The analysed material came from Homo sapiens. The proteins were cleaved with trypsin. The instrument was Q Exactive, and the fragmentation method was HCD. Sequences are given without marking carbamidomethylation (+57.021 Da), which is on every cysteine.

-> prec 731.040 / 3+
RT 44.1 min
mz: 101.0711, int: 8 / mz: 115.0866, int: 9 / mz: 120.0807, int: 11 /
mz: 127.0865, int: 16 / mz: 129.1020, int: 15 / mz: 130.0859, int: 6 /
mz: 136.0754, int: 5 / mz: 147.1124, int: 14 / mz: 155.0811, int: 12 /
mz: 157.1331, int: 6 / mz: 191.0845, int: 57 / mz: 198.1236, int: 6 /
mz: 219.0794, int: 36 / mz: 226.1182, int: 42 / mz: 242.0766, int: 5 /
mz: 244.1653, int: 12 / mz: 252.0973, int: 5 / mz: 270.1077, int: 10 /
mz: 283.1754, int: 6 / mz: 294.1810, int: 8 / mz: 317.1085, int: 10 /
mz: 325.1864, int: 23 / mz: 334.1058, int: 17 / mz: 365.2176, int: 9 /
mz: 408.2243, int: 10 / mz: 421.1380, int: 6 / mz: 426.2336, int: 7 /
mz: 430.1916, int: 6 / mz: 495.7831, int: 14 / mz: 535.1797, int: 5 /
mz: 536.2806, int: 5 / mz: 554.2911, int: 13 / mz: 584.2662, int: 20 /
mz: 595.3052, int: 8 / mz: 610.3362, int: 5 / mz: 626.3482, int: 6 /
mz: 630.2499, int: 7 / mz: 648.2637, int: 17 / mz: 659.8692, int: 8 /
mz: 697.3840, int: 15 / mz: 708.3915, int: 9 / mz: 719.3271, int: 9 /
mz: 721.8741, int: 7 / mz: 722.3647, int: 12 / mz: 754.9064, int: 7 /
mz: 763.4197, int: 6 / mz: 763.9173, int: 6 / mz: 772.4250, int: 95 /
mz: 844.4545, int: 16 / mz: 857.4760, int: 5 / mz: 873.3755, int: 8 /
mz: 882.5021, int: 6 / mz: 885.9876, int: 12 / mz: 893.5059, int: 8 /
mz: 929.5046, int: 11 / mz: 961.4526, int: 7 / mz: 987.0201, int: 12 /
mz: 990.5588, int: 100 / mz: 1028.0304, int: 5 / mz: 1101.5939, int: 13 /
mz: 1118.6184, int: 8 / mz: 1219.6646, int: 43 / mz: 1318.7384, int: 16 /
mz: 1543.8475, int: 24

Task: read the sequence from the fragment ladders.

A neutral mass of 2190.098 Da follows from the precursor at m/z 731.040 with charge 3+.

y series | from C-terminus | start H2O + H+ (19.018):
y1 147.1124: +128.0946 = K
y2 294.1810: +147.0686 = F
y3 365.2176: +71.0366 = A
y5 595.3052: +230.0876 = a gap consistent with E + T
y6 708.3915: +113.0863 = L/I
y8 893.5059: +185.1144 = a gap consistent with G + K
y9 990.5588: +97.0529 = P
y10 1118.6184: +128.0596 = Q
y11 1219.6646: +101.0462 = T
y12 1318.7384: +99.0738 = V
y14 1543.8475: +225.1091 = a gap consistent with P + Q
Subtract the last y ion from the whole peptide (MH+): 647.26 = a gap, not read here

b series, read from the N-terminus, starting from a proton (1.007):
b2 219.0794: +218.0721 = a gap consistent with A + M(+15.99), or M + S
b3 334.1058: +115.0264 = D
b4 421.1380: +87.0322 = S
b 535.1797: +114.0417 = a gap consistent with N, or G + G
b 648.2637: +113.0840 = L/I
b 873.3755: +225.1118 = a gap consistent with P + Q

So far the sequence reads <gap 218.0721>DS<gap 114.0417>L<gap 225.1118>VTQP<gap 185.1144>L<gap 230.0876>AFK, with masses in place of the unread parts. Read L as L or I.

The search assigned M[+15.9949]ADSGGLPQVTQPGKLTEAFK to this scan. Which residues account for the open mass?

218.0721 = M[+15.9949]A (calculated 218.073)
114.0417 = GG (calculated 114.043)
225.1118 = PQ (calculated 225.111)
185.1144 = GK (calculated 185.116)
230.0876 = TE (calculated 230.090)
Peptide mass: 2190.099 Da (calculated).

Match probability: 99%
Fragment ions:
- 147.1124: y1
- 294.1810: y2
- 365.2176: y3
- 595.3052: y5
- 708.3915: y6
- 893.5059: y8
- 990.5588: y9
- 495.7831: y9++
- 1118.6184: y10
- 1219.6646: y11
- 610.3362: y11++
- 1318.7384: y12
- 659.8692: y12++
- 1543.8475: y14
- 772.4250: y14++
- 857.4760: y16++
- 885.9876: y17++
- 929.5046: y18++
- 987.0201: y19++
- 219.0794: b2
- 334.1058: b3
- 421.1380: b4
- 535.1797: b6
- 648.2637: b7
- 873.3755: b9
- 129.1020: y1-H2O
- 130.0859: y1-NH3
- 1101.5939: y10-NH3
- 763.4197: y14-H2O++
- 763.9173: y14-NH3++
- 155.0811: b2-CH4SO
- 270.1077: b3-CH4SO
- 584.2662: b7-CH4SO
- 630.2499: b7-H2O
- 191.0845: a2
- 198.1236: int. PQ-CO
- 226.1182: int. PQ
- 283.1754: int. PGK
- 317.1085: int. DSGG
- 325.1864: int. PQV
- 426.2336: int. PQVT
- 554.2911: int. PQVTQ
- 626.3482: int. PGKLTE
- 101.0711: immonium Q
- 120.0807: immonium F